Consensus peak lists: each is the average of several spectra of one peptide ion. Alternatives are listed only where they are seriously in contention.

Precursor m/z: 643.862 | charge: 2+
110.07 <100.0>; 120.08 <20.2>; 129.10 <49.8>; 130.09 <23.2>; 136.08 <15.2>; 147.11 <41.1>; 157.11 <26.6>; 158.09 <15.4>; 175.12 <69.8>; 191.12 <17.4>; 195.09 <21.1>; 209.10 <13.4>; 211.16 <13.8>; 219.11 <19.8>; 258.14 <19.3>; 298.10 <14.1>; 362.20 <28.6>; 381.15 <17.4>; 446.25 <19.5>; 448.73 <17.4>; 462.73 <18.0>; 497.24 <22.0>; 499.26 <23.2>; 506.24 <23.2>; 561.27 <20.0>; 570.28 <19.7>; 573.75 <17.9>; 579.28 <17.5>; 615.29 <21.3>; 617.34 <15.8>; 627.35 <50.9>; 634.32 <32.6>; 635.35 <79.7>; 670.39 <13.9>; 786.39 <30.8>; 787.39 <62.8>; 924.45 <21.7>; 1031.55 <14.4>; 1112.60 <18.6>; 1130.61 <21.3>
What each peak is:
175.12 y1 +R
617.34 y6
1031.55 y10
1130.61 y11 +V
670.39 b6
1112.60 b11
157.11 y1-H2O
158.09 y1-NH3
499.26 y5-NH3
635.35 precursor-NH3(2+)
Sequences that fit: {"RVVSVETAQAAR": 0.90}
Modifications: none | Intensity explained: 27% | Bond coverage: 4 of 11 | Order taken from the database: V3-E6, T7-A11

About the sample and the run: Biological source: Escherichia coli. Fragmentation was done with HCD.